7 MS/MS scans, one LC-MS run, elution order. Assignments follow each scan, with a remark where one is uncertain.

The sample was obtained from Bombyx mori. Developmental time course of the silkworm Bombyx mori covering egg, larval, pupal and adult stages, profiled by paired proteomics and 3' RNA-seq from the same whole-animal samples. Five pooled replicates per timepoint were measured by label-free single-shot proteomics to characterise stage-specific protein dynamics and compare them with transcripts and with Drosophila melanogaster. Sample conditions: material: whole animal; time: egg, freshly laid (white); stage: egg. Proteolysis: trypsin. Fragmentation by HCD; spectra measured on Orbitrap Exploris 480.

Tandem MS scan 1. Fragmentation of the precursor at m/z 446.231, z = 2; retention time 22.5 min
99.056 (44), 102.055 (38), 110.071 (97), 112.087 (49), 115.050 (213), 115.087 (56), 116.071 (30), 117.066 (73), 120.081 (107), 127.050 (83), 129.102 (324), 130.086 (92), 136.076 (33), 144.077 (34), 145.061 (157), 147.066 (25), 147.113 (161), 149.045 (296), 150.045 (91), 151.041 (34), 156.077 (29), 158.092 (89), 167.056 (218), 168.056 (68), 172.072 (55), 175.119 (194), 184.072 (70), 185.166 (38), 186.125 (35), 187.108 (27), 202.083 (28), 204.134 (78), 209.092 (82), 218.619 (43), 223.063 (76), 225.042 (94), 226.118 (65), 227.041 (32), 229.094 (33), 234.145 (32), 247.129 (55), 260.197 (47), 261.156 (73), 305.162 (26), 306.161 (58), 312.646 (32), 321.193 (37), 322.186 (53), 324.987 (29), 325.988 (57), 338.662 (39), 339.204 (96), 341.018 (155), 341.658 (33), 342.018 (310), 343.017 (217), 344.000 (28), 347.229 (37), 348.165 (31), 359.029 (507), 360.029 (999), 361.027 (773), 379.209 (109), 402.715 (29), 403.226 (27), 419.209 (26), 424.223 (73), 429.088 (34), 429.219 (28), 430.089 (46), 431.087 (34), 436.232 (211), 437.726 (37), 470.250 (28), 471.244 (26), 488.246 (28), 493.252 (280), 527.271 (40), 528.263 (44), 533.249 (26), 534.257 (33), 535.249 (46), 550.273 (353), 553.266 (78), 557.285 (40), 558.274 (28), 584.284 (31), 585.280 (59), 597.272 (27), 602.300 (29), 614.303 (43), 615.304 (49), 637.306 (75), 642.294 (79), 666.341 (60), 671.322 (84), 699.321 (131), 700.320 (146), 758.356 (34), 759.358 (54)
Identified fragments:
y1 147.113
y2 204.134
y3 261.156
y4 424.223
y5 553.266
y6 666.341
b2 226.118
b3 339.204
y1-H2O 129.102
y1-NH3 130.086
y2-H2O 186.125
y2-NH3 187.108
y5-H2O 535.249
b2-NH3 209.092
b3-H2O 321.193
p-NH3++ 437.726
imm(E) 102.055
imm(Y) 136.076
Candidate sequences: {"N[Ammonia-loss]KLEYGGK": "weak"}

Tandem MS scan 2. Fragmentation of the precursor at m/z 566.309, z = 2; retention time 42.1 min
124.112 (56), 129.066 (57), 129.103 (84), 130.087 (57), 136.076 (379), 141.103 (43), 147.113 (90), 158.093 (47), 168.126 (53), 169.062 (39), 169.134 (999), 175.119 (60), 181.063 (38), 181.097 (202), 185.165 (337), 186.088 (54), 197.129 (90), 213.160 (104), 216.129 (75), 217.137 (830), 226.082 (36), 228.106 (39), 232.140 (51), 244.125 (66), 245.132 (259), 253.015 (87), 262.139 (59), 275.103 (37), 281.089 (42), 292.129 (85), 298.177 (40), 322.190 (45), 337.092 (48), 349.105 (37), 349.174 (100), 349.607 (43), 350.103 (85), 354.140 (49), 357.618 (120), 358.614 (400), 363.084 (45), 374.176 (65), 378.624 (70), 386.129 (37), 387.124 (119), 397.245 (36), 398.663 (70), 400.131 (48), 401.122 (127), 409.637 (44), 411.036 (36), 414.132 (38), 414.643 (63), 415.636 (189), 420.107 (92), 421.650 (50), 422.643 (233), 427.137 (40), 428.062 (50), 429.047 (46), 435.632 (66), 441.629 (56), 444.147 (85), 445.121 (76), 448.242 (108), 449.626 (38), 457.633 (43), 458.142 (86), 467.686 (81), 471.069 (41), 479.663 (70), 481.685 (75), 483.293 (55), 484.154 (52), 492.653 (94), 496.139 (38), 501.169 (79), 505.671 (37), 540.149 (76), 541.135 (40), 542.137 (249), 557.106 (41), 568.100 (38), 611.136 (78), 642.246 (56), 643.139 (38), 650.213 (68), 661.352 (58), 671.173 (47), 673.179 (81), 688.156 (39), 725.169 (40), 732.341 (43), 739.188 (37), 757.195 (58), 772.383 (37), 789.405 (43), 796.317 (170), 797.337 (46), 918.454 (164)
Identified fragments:
y1 147.113
y2 262.139
y3 349.174
y4 448.242
y6 661.352
y7 789.405
y8 918.454
b2 213.160
y1-H2O 129.103
y1-NH3 130.087
y7-NH3 772.383
a2 185.165
Candidate sequences: {"LVEQNVVSDK at M+1": "strong"}
Theoretical neutral mass: 1129.5979 Da

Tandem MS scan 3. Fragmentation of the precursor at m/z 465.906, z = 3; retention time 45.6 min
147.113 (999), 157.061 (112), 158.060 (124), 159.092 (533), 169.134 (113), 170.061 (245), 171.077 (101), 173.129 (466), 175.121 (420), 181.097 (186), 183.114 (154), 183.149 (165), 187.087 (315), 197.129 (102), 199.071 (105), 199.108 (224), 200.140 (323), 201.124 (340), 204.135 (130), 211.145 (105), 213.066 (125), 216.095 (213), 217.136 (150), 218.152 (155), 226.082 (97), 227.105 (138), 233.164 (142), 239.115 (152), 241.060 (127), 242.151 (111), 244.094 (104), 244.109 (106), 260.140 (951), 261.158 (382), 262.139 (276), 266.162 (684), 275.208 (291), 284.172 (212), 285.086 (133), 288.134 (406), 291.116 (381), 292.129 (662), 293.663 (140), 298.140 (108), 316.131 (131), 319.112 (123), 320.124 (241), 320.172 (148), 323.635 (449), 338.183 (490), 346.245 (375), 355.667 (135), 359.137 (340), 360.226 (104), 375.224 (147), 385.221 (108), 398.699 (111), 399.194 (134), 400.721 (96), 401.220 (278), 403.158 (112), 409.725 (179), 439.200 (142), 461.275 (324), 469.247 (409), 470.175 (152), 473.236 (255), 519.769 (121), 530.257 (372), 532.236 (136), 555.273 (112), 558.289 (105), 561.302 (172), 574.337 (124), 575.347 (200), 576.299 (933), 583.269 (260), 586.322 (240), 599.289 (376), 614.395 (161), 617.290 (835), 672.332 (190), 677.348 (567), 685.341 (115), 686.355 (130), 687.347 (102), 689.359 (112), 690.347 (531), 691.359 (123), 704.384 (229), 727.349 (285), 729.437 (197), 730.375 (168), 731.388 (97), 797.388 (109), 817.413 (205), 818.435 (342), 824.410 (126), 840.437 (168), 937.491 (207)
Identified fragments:
y1 175.121
y5 599.289
y6 727.349
y7 840.437
y8 937.491
y8++ 469.247
y9++ 519.769
b2 244.094
b5 555.273
y6-NH3++ 355.667
b2-H2O 226.082
a2 216.095
Candidate sequences: {"NELTPLQHDTAR at M+1": "strong"}
Theoretical neutral mass: 1393.6950 Da

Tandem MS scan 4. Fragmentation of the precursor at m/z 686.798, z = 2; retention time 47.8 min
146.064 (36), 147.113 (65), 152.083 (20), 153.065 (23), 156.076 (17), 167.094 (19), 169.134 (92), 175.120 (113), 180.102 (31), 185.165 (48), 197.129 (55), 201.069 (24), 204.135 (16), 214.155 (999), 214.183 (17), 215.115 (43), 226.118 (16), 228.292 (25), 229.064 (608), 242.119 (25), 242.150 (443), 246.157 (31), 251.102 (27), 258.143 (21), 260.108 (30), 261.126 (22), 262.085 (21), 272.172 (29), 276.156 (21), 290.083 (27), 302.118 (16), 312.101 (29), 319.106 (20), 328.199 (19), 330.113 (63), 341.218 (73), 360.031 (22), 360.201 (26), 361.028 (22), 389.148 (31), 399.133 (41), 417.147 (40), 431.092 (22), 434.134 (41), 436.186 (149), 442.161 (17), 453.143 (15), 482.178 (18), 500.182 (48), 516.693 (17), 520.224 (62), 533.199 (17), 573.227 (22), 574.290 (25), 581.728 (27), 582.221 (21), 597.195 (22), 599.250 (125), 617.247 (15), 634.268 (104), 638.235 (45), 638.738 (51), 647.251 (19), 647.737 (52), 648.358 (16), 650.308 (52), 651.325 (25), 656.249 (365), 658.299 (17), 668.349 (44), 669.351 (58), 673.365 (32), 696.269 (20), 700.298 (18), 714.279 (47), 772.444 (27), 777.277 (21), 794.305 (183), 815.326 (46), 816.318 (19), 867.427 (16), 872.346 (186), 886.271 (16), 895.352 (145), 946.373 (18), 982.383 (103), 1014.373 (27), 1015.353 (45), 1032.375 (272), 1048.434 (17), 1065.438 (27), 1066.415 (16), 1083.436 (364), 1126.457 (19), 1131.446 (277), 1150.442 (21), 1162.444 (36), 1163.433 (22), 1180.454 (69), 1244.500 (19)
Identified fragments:
y1 147.113
y2 276.156
y3 436.186
y4 599.250
y5 714.279
y6 815.326
y7 872.346
y8 1032.375
y8++ 516.693
y9 1131.446
b3 242.150
b4 341.218
y2-H2O 258.143
y4-NH3 582.221
y5-H2O 696.269
y8-H2O 1014.373
y8-NH3 1015.353
a3 214.155
int. VC[Carbamidomethyl] 260.108
int. C[Carbamidomethyl]E-CO 262.085
int. C[Carbamidomethyl]E 290.083
int. C[Carbamidomethyl]GT 319.106
int. C[Carbamidomethyl]GTD 434.134
int. YC[Carbamidomethyl]E 453.143
Candidate sequences: {"GALVC[Carbamidomethyl]GTDYC[Carbamidomethyl]EK": "very strong"}
Theoretical neutral mass: 1371.5799 Da

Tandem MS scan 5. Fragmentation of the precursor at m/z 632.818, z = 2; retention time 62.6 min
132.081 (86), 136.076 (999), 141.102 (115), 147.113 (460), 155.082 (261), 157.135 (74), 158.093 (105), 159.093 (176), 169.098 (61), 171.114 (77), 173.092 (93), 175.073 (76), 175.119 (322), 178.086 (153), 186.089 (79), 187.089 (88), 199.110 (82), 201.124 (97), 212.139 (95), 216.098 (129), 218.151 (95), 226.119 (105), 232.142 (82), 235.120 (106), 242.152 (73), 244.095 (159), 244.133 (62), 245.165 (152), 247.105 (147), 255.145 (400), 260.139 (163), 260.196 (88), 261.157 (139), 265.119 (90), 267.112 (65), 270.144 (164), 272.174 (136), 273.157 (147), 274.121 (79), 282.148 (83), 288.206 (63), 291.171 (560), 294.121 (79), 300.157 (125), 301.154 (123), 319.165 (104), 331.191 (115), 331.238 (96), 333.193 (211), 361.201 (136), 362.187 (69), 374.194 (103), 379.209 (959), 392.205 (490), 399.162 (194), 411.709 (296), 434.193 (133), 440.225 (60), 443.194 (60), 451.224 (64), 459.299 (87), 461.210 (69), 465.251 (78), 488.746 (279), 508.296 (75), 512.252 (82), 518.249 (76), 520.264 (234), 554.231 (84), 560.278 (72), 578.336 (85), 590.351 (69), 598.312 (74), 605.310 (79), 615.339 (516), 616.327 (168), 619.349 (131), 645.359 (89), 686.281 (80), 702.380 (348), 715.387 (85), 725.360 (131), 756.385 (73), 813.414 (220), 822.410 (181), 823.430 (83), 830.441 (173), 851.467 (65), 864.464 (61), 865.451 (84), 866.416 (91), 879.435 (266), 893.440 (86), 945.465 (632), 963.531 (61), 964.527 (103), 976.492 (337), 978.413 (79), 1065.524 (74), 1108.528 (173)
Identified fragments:
y3 399.162
y4 512.252
y7 725.360
y8 822.410
y8++ 411.709
y9 879.435
y9++ 440.225
y10 976.492
y10++ 488.746
b2 175.073
y2-H2O 244.095
b3-H2O 270.144
Candidate sequences: {"SSLPGPGGVIHEN at M+1": "moderate"}

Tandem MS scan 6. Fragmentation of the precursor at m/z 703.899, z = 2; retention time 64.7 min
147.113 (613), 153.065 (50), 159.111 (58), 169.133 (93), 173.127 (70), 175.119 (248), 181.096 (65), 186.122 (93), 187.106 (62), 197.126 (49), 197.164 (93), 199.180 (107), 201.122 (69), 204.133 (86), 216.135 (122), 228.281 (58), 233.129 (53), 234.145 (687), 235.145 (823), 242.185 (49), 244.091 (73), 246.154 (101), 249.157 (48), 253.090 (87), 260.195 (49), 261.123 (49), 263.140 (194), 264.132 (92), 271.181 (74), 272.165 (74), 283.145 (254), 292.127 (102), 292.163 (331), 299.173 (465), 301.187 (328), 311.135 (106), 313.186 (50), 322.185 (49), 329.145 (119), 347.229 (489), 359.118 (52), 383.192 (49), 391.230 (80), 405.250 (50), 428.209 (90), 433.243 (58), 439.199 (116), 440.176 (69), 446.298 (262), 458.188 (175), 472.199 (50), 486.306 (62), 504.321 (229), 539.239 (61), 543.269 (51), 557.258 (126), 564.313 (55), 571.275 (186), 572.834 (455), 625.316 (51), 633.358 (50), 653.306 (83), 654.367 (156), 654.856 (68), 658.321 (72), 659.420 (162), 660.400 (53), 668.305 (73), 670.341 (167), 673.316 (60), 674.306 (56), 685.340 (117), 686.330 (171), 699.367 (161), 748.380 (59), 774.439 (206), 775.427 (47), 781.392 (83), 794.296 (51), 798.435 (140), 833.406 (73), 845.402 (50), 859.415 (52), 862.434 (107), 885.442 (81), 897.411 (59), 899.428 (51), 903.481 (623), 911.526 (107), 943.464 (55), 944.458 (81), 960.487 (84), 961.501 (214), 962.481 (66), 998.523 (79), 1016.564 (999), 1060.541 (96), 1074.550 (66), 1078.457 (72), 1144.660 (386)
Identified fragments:
y1 147.113
y2 234.145
y3 347.229
y4 446.298
y7 774.439
y8 903.481
y9 1016.564
y10 1144.660
y10++ 572.834
y11++ 654.367
b2 263.140
b4 504.321
b5 633.358
b7 862.434
b8 961.501
y2-H2O 216.135
b4-H2O 486.306
b7-NH3 845.402
a2 235.145
int. LS-CO 173.127
int. LS 201.122
int. KL 242.185
int. NVV 313.186
int. N[Deamidated]NV 329.145
int. EN[Deamidated]N 359.118
int. YKL 405.250
int. EN[Deamidated]NV 458.188
Candidate sequences: {"VYKLEN[Deamidated]NVVLSK": "moderate", "VYKLENN[Deamidated]VVLSK": "very weak"}
The site of the modification is ambiguous.

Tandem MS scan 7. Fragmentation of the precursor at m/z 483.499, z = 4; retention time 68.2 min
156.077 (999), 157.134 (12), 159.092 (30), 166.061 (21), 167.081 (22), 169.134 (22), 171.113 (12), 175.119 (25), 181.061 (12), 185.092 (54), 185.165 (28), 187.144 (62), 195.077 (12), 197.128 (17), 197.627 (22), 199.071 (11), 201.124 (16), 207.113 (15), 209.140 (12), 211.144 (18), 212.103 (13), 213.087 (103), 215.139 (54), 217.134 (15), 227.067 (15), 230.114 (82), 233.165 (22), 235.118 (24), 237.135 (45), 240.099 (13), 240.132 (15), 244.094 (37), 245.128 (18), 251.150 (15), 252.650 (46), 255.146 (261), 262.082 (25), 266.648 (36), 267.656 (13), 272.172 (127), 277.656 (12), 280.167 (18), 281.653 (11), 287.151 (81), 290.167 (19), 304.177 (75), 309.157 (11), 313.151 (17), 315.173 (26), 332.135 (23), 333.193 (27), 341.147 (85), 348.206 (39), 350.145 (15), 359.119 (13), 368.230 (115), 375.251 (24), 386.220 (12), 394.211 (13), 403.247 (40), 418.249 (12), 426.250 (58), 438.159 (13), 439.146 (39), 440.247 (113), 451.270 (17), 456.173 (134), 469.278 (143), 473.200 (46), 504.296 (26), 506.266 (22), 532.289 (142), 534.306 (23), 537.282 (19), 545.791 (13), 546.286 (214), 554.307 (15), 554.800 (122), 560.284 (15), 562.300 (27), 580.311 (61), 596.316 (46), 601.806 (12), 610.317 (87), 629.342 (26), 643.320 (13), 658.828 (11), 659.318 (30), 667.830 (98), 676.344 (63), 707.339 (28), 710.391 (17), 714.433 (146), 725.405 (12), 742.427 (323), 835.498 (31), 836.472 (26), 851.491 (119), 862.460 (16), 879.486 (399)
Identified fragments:
y1 156.077
y2 255.146
y3 368.230
y4 469.278
b2 304.177
b3 403.247
b4 532.289
b4++ 266.648
b5 629.342
b5++ 315.173
b6 742.427
b7 879.486
b7++ 440.247
b9++ 546.286
b10++ 610.317
b11++ 667.830
y2-H2O 237.135
y4-H2O 451.270
y5-NH3 580.311
y5-H2O++ 290.167
y11-NH3++ 643.320
b2-NH3 287.151
b3-NH3 386.220
b6-NH3 725.405
b7-NH3 862.460
b9-H2O++ 537.282
b10-NH3++ 601.806
b11-H2O++ 658.828
b11-NH3++ 659.318
a3 375.251
a4 504.296
a6 714.433
a7 851.491
int. PD-CO 185.092
int. TL-CO 187.144
int. TL-H2O 197.128
int. PL 211.144
int. QT-H2O 212.103
int. PD 213.087
int. TL 215.139
int. QT 230.114
int. HP 235.118
int. DQ 244.094
int. LH 251.150
int. PDQ 341.147
int. PLH 348.206
int. HPD 350.145
int. DQD 359.119
int. PDQD 456.173
int. QDQT 473.200
int. PLHPD 560.284
Candidate sequences: {"FRVEPLHPDQDQTLVH": "very strong"}
Theoretical neutral mass: 1929.9697 Da